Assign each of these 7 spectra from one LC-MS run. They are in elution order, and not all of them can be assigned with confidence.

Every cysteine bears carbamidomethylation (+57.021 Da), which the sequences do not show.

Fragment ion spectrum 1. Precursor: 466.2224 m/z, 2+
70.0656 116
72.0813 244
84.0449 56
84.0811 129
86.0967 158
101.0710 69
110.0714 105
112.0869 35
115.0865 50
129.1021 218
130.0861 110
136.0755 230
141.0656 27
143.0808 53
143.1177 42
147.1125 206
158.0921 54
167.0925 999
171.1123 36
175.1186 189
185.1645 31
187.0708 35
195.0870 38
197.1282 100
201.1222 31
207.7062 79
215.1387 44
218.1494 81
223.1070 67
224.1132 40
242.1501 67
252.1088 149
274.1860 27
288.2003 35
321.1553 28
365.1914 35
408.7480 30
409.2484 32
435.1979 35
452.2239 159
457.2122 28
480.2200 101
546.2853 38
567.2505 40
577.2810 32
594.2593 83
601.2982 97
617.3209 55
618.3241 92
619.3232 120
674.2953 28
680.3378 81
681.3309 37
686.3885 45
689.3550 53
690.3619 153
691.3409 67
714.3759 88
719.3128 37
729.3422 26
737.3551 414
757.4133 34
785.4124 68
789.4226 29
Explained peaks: -
Rank 1: no confident match
Precursor neutral mass: 930.430 Da

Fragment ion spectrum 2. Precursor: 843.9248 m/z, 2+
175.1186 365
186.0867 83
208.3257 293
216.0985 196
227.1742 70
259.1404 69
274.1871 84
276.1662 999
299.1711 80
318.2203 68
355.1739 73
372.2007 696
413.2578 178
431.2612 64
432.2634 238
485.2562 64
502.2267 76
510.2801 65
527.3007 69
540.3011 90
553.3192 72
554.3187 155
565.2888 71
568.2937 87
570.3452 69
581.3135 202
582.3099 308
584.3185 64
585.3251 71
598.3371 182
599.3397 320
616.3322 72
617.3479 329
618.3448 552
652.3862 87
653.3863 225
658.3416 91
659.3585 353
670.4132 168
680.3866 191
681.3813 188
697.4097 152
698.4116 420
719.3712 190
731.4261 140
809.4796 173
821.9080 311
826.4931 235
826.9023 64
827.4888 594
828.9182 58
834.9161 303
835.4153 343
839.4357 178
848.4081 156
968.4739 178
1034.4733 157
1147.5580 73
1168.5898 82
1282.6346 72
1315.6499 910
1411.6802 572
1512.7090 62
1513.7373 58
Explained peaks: -
Rank 1: unassigned
Precursor neutral mass: 1685.835 Da

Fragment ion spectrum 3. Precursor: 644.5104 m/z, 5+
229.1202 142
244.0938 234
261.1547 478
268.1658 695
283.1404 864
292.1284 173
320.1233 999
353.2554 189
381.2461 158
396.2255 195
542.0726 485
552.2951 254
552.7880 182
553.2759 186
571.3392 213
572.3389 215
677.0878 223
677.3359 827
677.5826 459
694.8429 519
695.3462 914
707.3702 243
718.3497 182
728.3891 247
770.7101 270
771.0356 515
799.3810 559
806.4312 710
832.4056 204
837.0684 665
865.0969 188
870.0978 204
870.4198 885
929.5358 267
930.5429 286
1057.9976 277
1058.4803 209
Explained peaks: -
Rank 1: no peptide assigned
Precursor neutral mass: 3217.516 Da

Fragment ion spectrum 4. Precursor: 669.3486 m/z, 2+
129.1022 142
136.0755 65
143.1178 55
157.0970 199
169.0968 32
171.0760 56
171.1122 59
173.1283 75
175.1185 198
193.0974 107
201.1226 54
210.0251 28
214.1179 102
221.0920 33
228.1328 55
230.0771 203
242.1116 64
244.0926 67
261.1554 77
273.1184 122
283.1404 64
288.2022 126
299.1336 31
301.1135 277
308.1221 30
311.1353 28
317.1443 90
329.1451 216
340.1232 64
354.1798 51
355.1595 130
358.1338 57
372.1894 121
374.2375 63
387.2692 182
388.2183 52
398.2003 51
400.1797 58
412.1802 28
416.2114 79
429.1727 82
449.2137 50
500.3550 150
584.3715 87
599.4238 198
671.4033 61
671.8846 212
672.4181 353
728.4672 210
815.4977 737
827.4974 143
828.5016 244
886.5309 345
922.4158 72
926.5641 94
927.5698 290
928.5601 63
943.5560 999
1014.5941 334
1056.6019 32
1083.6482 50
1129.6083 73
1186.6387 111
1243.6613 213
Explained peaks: -
Rank 1: unidentified
Precursor neutral mass: 1336.683 Da

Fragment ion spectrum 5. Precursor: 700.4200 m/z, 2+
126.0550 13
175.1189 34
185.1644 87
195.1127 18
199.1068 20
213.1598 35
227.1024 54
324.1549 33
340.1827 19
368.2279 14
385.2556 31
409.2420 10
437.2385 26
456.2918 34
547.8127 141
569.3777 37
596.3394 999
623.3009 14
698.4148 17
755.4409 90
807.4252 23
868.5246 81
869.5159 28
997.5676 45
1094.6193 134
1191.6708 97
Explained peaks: 547.8127 (b10-18^2+); 1094.6193 (b10-18); 755.4409 (b7); 868.5246 (b8); 175.1189 (y1)
Rank 1: TIRALAELPFLR [0.60] / another sequence or form [0.40]
Precursor neutral mass: 1398.825 Da

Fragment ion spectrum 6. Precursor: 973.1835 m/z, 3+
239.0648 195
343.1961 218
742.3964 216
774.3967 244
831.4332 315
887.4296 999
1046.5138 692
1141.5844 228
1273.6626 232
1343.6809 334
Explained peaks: 1046.5138 (y11); 831.4332 (y9); 774.3967 (y8); 1273.6626 (y13); 1141.5844 (y12-18); 343.1961 (b4)
Rank 1: VTAALSSTPDLIGVFATNLNTGEGAATGLR [0.60] / another sequence or form [0.40]
Precursor neutral mass: 2916.529 Da

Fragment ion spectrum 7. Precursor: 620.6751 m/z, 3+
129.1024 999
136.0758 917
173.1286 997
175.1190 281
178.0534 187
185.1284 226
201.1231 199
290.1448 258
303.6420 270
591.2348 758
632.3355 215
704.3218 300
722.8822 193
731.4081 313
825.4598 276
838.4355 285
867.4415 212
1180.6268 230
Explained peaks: -
Rank 1: none found
Precursor neutral mass: 1859.003 Da

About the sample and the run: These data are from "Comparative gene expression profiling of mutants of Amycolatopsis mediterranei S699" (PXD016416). Sample species: Amycolatopsis mediterranei S699. Recorded for this sample: material: cells. The protease here was trypsin. The mass spectrometer was Q Exactive.